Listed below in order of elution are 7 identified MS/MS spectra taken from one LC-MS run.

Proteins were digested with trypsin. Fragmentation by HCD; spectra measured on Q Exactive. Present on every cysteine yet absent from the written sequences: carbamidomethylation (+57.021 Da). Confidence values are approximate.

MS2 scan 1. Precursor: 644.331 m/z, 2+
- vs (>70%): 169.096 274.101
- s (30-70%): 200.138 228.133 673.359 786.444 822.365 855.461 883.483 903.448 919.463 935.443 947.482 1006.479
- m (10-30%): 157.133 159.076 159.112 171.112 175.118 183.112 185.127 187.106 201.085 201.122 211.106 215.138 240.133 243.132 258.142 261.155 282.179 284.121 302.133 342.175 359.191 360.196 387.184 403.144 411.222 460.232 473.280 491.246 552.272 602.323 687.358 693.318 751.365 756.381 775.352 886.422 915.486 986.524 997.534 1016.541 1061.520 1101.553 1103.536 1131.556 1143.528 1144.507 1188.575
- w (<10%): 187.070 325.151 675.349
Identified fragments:
  159.11 a2
  169.10 b2-H2O
  175.12 y1
  187.11 b2
  274.10 internal SDA
  284.12 b3-H2O
  302.13 b3
  360.20 y3
  403.14 internal SDAE
  473.28 y4
  602.32 y5
  673.36 y6
  786.44 y7
  915.49 y8
  986.52 y9
  1101.55 y10
  1188.58 y11
Proposed sequence: VSDAEIAELGQR (confidence 99%)

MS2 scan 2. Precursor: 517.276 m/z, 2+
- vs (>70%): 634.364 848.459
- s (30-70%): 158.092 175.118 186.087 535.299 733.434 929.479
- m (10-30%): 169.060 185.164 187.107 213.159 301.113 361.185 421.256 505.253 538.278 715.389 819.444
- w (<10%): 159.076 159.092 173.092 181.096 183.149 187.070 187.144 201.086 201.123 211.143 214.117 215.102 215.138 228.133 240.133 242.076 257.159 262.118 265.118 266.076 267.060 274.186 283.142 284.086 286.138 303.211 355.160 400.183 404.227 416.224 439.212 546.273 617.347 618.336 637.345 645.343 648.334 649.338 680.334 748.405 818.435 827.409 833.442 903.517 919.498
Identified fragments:
  158.09 a2
  159.08 internal AD-CO
  169.06 b2-NH3
  175.12 y1
  186.09 b2
  187.07 internal AD
  187.11 internal DV-CO
  214.12 internal VN
  215.10 internal DV
  257.16 y2-NH3
  262.12 internal NF
  274.19 y2
  284.09 b3-NH3
  286.14 internal ADV
  301.11 b3
  361.19 internal VNF
  400.18 b4
  404.23 y3-NH3
  416.22 y7-NH3++
  421.26 y3
  535.30 y4
  634.36 y5
  733.43 y6
  848.46 y7
  919.50 y8
Proposed sequence: NADVVNFVR (confidence 99%)

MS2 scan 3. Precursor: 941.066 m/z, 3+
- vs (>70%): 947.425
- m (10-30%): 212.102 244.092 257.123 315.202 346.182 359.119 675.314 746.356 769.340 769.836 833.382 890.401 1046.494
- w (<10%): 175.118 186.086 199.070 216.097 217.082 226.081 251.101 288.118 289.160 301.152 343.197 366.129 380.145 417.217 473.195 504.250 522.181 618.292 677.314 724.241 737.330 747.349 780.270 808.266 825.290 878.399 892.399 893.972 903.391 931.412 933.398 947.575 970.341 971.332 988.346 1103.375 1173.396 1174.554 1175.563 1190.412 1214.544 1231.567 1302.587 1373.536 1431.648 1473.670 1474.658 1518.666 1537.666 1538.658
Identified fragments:
  175.12 y1
  186.09 internal GQ
  199.07 internal DT-H2O
  216.10 a2
  217.08 internal DT
  226.08 b2-H2O
  244.09 b2
  251.10 internal YS
  257.12 internal AGQ
  288.12 internal SEA
  289.16 y3
  301.15 internal VGGS
  346.18 y4
  359.12 b3
  366.13 internal DYS
  380.15 internal DTY
  417.22 y5
  504.25 y6
  522.18 b4
  618.29 y7
  675.31 y8
  724.24 b6
  746.36 y9
  808.27 b7-NH3
  825.29 b7
  833.38 y10
  890.40 y11
  947.43 y12
  970.34 b8-H2O
  971.33 b8-NH3
  988.35 b8
  1046.49 y13
  1103.38 b9
  1174.55 y14
  1175.56 y14 iso1
  1190.41 b10
  1214.54 y15-NH3
  1231.57 y15
  1431.65 y17
  1518.67 y18
Proposed sequence: NEDYSDTYDSLSEAGQVGGSAGNSAGGGR (confidence 99%)

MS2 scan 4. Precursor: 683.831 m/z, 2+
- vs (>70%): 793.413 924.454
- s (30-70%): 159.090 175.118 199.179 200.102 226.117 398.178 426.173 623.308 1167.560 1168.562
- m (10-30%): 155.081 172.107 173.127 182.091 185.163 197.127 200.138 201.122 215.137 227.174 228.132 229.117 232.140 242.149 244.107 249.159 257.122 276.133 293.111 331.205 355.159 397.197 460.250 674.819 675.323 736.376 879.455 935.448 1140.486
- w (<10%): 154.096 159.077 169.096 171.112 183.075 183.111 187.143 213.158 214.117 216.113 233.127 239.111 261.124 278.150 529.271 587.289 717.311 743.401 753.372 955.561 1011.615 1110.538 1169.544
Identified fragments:
  159.09 imm(W)
  171.11 internal GI
  172.11 a2
  175.12 y1
  182.09 b2-H2O
  183.08 b2-NH3
  200.10 b2
  201.12 internal EV-CO
  216.11 internal GW-CO
  229.12 internal EV
  232.14 y2
  239.11 b3-H2O
  244.11 internal GW
  257.12 b3
  293.11 internal YE
  331.21 y3
  426.17 b4-NH3
  460.25 y4
  623.31 y5
  674.82 precursor-H2O++
  675.32 precursor-NH3++
  793.41 y7
  924.45 y8
  1110.54 y9
  1167.56 y10
  1168.56 y10 iso1
Proposed sequence: QAGWMGIYEVGR (confidence 99%)

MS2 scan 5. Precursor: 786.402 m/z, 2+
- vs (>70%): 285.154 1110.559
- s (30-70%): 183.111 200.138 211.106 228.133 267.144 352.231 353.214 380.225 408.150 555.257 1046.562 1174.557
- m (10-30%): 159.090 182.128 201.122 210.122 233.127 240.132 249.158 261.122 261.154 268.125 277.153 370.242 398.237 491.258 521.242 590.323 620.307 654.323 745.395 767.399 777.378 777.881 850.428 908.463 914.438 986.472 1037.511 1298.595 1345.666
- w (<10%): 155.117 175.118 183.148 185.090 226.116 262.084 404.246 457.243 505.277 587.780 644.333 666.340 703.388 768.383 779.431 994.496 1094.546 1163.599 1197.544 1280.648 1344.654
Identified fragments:
  200.14 a2
  210.12 b2-H2O
  211.11 b2-NH3
  228.13 b2
  233.13 internal PY-CO
  261.12 internal PY
  261.15 y2
  262.08 internal M(ox)N
  267.14 b3-H2O
  268.13 b3-NH3
  285.15 b3
  370.24 a4
  380.23 b4-H2O
  398.24 b4
  491.26 y4-CH4SO
  521.24 internal IPYM(ox)
  555.26 y4
  587.78 y9++
  590.32 y5-CH4SO
  620.31 internal PYM(ox)IV
  654.32 y5
  767.40 y6
  777.88 precursor-NH3++
  914.44 y7
  1110.56 y9-CH4SO
  1174.56 y9
  1344.65 y11
  1345.67 y11 iso1
Proposed sequence: QVGIPYM(ox)IVFM(ox)NK (confidence 99%)

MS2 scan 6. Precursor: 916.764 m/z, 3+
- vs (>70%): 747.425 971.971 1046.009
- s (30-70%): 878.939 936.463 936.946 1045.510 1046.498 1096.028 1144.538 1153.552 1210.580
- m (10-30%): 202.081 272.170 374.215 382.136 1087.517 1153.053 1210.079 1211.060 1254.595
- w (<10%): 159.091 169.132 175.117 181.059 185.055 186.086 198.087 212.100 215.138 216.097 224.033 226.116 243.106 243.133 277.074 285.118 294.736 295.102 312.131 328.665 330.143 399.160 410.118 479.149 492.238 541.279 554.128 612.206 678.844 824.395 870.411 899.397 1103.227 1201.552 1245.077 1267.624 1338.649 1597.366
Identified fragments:
  175.12 y1
  186.09 internal AN
  198.09 internal NT-H2O
  202.08 internal NS
  216.10 internal NT
  243.11 b3
  272.17 y2
  312.13 b4-H2O
  330.14 b4
  374.22 y6++
  747.43 y6
  870.41 y16-NH3++
  878.94 y16++
  936.46 y17++
  971.97 y18++
  1045.51 y19++
  1046.01 y19++ iso1
  1087.52 y20-NH3++
  1096.03 y20++
  1144.54 y21-NH3++
  1153.05 y21++
  1153.55 y21++ iso1
  1201.55 y22-NH3++
  1210.08 y22++
  1210.58 y10-NH3
  1245.08 y23-NH3++
  1267.62 y11-NH3
  1338.65 y12-NH3
Proposed sequence: GANSNNTFADNSSIAGFFADGVYRPR (confidence 90%)

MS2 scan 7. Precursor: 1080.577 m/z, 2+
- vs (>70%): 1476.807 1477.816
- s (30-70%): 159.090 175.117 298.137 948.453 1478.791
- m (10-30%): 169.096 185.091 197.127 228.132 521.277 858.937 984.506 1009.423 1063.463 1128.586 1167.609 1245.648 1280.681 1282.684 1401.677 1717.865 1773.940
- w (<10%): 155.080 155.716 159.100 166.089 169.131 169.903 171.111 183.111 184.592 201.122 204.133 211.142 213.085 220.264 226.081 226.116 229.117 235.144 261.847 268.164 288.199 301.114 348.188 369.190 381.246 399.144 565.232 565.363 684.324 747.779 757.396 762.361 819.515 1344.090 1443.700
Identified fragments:
  159.09 imm(W)
  175.12 y1
  183.11 b2-H2O
  201.12 b2
  298.14 internal PAE
  348.19 internal LAY
  369.19 b3-H2O
  381.25 internal PVIA
  521.28 y4
  565.36 internal PVIALA
  684.32 b6
  1167.61 y10
  1280.68 y11
  1476.81 y13
  1477.82 y13 iso1
  1773.94 y16
Proposed sequence: VTWPAEPVIALAYLDQFAR (confidence 90%)